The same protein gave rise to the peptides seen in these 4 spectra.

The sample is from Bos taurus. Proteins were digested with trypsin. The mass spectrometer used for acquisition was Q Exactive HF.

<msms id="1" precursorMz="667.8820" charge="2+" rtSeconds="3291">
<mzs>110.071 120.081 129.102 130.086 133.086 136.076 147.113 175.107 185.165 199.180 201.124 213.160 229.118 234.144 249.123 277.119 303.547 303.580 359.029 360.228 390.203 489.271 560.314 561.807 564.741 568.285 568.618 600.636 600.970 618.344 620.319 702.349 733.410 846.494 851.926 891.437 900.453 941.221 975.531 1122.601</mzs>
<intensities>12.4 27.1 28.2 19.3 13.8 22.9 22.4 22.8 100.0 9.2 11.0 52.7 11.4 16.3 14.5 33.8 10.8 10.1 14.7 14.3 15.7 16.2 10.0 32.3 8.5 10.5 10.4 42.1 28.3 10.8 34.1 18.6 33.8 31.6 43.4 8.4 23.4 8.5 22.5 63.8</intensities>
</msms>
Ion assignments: 147.11: y(1) +K, 620.32: y(5), 733.41: y(6) +I, 846.49: y(7) +I, 975.53: y(8) +E, 1122.60: y(9) +F, 561.81: y(9)^2, 618.34: y(10)^2 +I, 213.16: b(2) +VI, 360.23: b(3) +F, 489.27: b(4) +E, 129.10: y(1)-H2O, 130.09: y(1)-NH3, 185.17: a(2), 201.12: internal-IS, 249.12: internal-FE-CO, 277.12: internal-FE, 390.20: internal-IFE, 120.08: imm F
Peptide matches:
1. VIFEIISEKEK - near certain

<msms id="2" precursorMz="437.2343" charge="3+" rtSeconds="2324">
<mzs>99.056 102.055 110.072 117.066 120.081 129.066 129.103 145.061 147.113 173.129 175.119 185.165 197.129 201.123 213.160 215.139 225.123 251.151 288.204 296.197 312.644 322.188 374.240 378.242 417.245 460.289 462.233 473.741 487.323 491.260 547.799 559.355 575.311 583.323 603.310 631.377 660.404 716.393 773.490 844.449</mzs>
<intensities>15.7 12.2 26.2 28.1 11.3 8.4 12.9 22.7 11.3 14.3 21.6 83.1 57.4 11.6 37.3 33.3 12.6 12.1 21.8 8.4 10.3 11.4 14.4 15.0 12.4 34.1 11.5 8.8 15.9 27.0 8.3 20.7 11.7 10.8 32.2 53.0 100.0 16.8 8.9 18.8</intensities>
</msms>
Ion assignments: 175.12: y(1) +R, 288.20: y(2) +L, 417.25: y(3) +E, 603.31: y(5) +GE, 716.39: y(6) +L, 844.45: y(7) +Q, 491.26: y(8)^2 +H, 547.80: y(9)^2 +L, 583.32: y(10)^2 +A, 145.06: b(2) +GS, 117.07: a(2), 322.19: internal-ALH, 102.06: imm E, 110.07: imm H
Peptide matches:
1. GSALHQLGEELR - near certain
Likely interfering peptide: VLTVTAIR, charge 2, m/z 436.78; its peaks: 213.16: b(2), 460.29: y(4), 559.36: y(5), 660.40: y(6), 773.49: y(7)

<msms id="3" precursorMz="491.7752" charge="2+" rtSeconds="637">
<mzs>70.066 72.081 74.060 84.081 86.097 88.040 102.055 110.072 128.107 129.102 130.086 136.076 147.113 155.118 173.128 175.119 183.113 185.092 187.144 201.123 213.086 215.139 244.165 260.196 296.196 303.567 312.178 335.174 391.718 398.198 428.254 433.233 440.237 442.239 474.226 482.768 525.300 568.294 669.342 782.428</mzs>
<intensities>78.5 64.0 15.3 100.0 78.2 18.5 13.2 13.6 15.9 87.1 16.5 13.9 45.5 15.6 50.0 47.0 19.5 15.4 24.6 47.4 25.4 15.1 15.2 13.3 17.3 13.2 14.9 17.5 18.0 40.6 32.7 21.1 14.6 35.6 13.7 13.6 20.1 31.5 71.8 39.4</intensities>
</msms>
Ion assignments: 175.12: y(1) +R, 312.18: y(2) +H, 440.24: y(3) +Q, 568.29: y(4) +Q, 669.34: y(5) +T, 335.17: y(5)^2, 782.43: y(6) +L, 391.72: y(6)^2, 442.24: y(7)^2 +T, 201.12: b(2) +VT, 433.23: y(7)-H2O^2, 183.11: b(2)-H2O, 296.20: b(3)-H2O, 525.30: b(5)-H2O, 173.13: a(2), 482.77: precursor-H2O^2, 187.14: internal-TL-CO, 215.14: internal-TL, 72.08: imm V, 74.06: imm T, 86.10: imm L/I, 110.07: imm H
Peptide matches:
1. VTLTQQHR - near certain

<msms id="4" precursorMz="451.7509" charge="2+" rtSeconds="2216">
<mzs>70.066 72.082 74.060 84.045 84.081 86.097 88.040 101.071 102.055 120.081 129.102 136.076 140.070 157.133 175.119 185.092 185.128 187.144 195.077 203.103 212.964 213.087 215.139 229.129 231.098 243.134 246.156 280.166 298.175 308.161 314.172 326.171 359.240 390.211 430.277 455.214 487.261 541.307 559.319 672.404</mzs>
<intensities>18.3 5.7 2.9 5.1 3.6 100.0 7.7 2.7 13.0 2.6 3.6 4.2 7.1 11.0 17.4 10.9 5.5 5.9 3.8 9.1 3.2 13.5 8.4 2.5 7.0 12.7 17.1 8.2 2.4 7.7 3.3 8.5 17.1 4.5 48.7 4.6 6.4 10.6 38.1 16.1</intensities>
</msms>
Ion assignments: 175.12: y(1) +R, 246.16: y(2) +A, 359.24: y(3) +L, 430.28: y(4) +A, 559.32: y(5) +E, 280.17: y(5)^2, 672.40: y(6) +L, 231.10: b(2) +ET, 229.13: y(2)-NH3, 541.31: y(5)-H2O, 213.09: b(2)-H2O, 326.17: b(3)-H2O, 455.21: b(4)-H2O, 102.06: a(1), 203.10: a(2), 157.13: internal-AL-CO, 185.13: internal-AL, 187.14: internal-TL-CO, 215.14: internal-TL, 243.13: internal-LE, 314.17: internal-LEA, 74.06: imm T, 84.05: imm E-H2O, 86.10: imm L/I
Peptide matches:
1. ETLEALAR - near certain

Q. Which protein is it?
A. Epiplakin 1 (EPPK1, A0A3Q1LMV9).